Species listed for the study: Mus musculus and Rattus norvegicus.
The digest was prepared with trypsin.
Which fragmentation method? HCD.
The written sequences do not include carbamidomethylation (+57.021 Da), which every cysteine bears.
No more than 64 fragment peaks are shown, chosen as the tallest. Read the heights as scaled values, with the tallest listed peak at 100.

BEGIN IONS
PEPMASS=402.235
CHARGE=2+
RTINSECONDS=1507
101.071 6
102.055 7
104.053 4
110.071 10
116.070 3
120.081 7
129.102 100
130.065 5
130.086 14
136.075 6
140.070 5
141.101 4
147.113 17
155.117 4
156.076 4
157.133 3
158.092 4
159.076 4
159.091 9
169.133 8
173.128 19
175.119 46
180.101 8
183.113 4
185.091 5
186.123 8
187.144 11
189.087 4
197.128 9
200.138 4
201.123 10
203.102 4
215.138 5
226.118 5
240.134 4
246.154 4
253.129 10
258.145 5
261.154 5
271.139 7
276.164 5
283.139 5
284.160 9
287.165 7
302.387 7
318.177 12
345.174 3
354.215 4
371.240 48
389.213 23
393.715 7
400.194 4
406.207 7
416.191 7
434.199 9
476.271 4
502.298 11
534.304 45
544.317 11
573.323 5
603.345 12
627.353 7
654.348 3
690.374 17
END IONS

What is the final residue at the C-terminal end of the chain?
Lysine, symbol K.

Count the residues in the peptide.
Residues: 8.

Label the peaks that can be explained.
y1 +K = 147.113 | y2 +N = 261.154 | y3 +G = 318.177 | y4 +A = 389.213 | y5 +I = 502.298 | y6 +T = 603.345 | y7 +S = 690.374 | b2 +LS = 201.123 | y1-H2O = 129.102 | y1-NH3 = 130.086 | b2-H2O = 183.113 | b3-H2O = 284.160 | a2 = 173.128

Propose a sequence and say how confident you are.
LSTIAGNK, probability 0.99

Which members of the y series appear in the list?
y1, y2, y3, y4, y5, y6 and y7.

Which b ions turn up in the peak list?
b2.